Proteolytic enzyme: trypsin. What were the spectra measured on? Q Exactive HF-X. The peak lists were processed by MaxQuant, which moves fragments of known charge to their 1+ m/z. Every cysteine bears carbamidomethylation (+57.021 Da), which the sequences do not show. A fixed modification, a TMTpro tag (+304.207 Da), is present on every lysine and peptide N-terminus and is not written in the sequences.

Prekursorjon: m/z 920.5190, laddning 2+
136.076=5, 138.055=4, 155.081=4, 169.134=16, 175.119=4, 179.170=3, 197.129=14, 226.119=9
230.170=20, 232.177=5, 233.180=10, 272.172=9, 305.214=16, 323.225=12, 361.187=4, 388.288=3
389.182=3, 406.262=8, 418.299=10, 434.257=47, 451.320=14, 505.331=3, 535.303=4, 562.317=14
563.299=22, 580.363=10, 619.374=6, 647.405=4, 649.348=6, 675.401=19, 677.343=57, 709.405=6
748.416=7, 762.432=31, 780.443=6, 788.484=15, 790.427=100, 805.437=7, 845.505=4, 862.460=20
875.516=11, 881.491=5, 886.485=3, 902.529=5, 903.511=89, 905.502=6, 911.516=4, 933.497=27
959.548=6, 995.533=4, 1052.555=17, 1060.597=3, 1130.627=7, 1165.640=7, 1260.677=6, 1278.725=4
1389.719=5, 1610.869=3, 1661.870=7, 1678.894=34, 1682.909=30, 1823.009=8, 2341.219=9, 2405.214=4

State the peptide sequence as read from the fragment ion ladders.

Precursor m/z 920.5190, charge 2+, neutral mass 1839.023 Da.

y ladder (C-terminus first), start = water + proton (19.018):
y1 451.320: +432.302 = K(+304.21)
y2 580.363: +129.043 = E
y3 709.405: +129.042 = E
y4 780.443: +71.038 = A
y5 881.491: +101.048 = T
y6 995.533: +114.042 = N
y7 1052.555: +57.022 = G
y8 1165.640: +113.085 = L/I
y9 1278.725: +113.085 = L/I
End of the y ladder to MH+: 561.31 = a gap that may be A + W, or C(+57.02) + P, or E + Q, after taking off the terminal +304.21 (this step gives no order)

From the N-terminus, the b series, with one proton (1.007) as its origin:
b1 434.257: +433.250 = E with the terminal +304.21
b2 562.317: +128.060 = Q
b3 675.401: +113.084 = L/I
b4 788.484: +113.083 = L/I
b5 845.505: +57.021 = G
b6 959.548: +114.043 = N
b7 1060.597: +101.049 = T
b9 1260.677: +200.080 = a gap that may be A + E (this step gives no order)
b10 1389.719: +129.042 = E
Between the last b ion and the whole peptide (MH+ - H2O): 432.30 = K(+304.21)

The peptide EQLLGNTAEEK is the match, with a theoretical mass of 1839.023 Da. These steps cannot tell L from I.

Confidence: 99%
Ion assignments:
b1: 434.257
y4-H2O: 762.432
b3: 675.401
y7: 1052.555
cleaved tag: 305.214
b4: 788.484
b2: 562.317
y1: 451.320
y2: 580.363
a1: 406.262
y8: 1165.640
b6: 959.548
b9: 1260.677
y4: 780.443
y3: 709.405
b10: 1389.719
y5: 881.491
a3: 647.405
b5: 845.505
parent-H2O++: 911.516
y6: 995.533
y9: 1278.725
b7: 1060.597